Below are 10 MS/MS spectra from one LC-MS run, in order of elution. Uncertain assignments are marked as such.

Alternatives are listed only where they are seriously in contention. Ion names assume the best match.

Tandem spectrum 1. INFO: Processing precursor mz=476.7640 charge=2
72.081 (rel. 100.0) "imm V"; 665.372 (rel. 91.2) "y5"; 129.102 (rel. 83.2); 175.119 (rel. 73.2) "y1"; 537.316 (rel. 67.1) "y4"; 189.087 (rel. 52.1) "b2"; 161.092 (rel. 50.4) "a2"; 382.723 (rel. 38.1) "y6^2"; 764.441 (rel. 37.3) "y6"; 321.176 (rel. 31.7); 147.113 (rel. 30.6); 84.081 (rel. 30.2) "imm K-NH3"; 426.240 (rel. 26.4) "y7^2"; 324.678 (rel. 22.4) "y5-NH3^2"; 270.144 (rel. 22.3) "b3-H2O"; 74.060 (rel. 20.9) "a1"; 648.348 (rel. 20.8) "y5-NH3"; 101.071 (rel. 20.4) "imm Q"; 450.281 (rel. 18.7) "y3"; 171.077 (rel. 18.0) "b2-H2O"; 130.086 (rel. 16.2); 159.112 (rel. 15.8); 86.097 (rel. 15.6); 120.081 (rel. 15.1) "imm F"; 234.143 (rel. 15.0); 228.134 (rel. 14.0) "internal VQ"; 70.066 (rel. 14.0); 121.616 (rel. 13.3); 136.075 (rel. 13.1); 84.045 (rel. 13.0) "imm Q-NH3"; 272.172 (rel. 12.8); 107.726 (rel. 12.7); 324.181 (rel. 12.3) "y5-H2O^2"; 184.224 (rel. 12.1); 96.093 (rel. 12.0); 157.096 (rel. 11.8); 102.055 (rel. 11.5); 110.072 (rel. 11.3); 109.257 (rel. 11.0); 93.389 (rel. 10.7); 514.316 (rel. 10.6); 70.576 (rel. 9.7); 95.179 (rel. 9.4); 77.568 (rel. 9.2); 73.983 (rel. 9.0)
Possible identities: {"TSVQSFKR": "99%"}

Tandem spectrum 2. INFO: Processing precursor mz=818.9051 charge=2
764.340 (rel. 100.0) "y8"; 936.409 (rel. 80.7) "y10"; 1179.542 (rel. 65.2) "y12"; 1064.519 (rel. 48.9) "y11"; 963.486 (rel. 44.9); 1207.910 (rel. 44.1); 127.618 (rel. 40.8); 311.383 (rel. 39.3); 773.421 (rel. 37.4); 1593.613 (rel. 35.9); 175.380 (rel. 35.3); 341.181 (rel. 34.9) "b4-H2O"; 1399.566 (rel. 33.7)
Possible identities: {"LSASVDKATPSSGDSSK": "90%"}

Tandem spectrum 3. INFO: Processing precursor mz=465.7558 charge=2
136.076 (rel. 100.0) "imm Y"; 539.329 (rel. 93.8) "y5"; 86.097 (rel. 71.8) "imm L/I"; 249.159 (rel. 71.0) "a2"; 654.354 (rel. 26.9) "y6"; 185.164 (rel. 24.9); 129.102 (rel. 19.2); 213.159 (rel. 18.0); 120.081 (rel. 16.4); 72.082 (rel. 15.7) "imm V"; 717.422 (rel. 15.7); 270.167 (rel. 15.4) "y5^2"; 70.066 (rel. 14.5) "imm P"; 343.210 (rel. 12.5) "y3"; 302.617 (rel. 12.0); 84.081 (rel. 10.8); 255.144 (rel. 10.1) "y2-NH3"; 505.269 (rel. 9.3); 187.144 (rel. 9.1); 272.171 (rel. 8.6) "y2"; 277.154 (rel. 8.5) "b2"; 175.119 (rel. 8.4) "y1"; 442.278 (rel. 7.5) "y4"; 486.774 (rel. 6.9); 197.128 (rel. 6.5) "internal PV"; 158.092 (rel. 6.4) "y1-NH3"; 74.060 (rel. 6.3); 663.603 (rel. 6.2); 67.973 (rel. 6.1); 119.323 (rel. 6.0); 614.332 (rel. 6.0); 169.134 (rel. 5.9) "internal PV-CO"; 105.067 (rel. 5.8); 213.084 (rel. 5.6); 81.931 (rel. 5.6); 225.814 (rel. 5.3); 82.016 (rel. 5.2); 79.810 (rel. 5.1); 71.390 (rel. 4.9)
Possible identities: {"YIDPVAPR": "99%"}

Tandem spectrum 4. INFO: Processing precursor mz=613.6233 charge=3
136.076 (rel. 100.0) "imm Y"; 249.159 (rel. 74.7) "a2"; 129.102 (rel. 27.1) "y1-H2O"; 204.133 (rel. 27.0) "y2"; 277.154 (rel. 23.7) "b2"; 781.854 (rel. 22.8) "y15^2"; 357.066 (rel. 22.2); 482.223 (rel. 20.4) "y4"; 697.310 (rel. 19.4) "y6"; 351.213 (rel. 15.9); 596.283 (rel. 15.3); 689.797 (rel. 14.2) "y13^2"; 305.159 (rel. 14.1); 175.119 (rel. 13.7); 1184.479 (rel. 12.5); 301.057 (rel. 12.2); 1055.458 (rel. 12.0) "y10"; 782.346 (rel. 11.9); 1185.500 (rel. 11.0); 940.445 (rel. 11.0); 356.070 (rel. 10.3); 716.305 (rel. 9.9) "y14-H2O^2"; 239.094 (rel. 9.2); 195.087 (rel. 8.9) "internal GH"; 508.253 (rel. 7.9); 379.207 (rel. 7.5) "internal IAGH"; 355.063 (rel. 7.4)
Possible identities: {"YIIAGHEDGSVSQYDGK": "90%"}

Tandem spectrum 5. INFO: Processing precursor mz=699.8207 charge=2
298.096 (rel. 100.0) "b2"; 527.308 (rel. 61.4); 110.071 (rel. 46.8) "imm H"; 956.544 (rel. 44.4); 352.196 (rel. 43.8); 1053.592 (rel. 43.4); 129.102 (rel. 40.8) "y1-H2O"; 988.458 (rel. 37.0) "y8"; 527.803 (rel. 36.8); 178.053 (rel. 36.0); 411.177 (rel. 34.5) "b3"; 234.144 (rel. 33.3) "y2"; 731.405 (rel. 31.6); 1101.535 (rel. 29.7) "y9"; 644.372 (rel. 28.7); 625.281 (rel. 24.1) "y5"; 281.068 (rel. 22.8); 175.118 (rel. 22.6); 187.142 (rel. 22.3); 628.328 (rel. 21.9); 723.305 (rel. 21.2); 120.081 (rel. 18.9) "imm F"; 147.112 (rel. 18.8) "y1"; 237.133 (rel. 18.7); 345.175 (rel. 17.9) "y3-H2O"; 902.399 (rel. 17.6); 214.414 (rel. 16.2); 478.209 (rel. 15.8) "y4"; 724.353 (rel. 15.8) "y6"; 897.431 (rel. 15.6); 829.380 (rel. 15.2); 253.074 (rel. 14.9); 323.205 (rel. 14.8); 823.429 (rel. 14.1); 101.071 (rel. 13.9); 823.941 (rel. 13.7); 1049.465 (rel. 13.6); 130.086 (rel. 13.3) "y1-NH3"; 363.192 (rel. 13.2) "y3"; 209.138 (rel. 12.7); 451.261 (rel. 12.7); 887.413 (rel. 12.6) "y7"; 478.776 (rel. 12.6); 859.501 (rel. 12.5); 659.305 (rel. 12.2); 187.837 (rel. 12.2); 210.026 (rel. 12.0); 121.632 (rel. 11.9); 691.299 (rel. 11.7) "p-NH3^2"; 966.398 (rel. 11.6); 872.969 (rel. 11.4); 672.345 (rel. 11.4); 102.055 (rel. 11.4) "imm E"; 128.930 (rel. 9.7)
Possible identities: {"C(+57.02)HLTYVFDESK": "99%"}
Likely co-fragmented peptide: TIHVSQTEFPPKSPTIASR [z=3] - y1 175.118, b3 352.196, b4 451.261, y6 644.372, y7 731.405, y8 859.501, y9 956.544

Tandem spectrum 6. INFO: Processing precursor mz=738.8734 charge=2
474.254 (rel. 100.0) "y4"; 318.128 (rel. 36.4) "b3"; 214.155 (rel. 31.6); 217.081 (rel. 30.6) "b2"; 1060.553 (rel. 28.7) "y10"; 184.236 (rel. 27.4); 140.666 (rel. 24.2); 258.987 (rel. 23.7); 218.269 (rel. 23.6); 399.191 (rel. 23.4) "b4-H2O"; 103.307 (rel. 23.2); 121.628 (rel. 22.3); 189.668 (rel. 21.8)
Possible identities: {"SETVSDATVIPTEK": "90%"}

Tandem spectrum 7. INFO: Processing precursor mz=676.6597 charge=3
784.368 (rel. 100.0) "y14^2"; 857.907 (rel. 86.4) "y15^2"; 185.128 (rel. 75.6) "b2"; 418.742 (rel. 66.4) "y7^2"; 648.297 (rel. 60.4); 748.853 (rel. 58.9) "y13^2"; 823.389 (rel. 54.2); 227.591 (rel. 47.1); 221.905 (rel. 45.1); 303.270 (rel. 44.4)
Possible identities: {"IAEFAEAEDTDAYRGITR": "90%"}

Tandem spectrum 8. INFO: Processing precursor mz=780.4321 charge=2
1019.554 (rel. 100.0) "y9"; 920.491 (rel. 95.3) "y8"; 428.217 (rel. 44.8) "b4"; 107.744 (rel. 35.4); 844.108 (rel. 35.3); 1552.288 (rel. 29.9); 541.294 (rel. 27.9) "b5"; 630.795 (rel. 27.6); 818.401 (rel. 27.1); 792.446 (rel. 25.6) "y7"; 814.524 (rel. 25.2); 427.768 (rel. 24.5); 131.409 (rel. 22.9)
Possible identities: {"IAENIVQAAFTLNR": "90%"}

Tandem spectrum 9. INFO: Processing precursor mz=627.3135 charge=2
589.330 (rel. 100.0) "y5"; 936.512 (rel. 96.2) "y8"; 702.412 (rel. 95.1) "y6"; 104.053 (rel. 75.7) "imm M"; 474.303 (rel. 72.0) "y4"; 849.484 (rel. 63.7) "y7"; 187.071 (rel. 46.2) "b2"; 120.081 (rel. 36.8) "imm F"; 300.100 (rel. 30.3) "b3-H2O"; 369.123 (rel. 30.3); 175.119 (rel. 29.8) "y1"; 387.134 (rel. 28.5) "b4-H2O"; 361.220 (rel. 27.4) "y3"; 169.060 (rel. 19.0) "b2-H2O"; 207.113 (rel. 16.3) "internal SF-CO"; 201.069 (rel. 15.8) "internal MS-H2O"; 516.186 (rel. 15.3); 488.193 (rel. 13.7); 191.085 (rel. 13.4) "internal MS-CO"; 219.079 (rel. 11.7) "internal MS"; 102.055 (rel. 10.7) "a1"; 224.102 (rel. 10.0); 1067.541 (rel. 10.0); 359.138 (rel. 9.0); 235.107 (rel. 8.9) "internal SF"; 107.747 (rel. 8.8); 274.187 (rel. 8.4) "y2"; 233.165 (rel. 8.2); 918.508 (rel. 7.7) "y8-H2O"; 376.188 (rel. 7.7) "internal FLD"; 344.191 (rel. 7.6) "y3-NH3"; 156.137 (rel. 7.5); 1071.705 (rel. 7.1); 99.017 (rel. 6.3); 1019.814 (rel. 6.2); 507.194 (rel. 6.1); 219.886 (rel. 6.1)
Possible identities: {"EGMSFLDLSVR": "99%"}

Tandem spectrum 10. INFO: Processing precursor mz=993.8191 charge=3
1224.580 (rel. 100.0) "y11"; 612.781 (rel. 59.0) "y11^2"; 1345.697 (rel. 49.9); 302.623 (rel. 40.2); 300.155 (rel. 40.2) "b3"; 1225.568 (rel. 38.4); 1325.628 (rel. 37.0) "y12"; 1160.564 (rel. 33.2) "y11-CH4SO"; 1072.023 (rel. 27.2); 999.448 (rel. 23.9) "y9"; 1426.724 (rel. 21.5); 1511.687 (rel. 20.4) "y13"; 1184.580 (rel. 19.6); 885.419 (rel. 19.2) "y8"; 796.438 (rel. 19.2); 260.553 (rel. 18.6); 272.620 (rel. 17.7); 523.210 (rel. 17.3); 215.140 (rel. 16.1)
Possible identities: {"GIEIINGVVLSDEEWTPQNGYM(+15.99)TAAQK": "60%"}

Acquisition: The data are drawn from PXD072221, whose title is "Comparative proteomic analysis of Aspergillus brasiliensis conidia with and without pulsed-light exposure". The biological source of the sample is Aspergillus brasiliensis CBS 101740. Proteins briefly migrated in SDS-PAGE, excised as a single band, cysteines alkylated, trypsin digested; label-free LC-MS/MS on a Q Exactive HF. Sample conditions: strain: CBS 101740; material: conidia; treatment: untreated control; dose: 0 J/cm2. Protease used: trypsin. MS used: Q Exactive HF.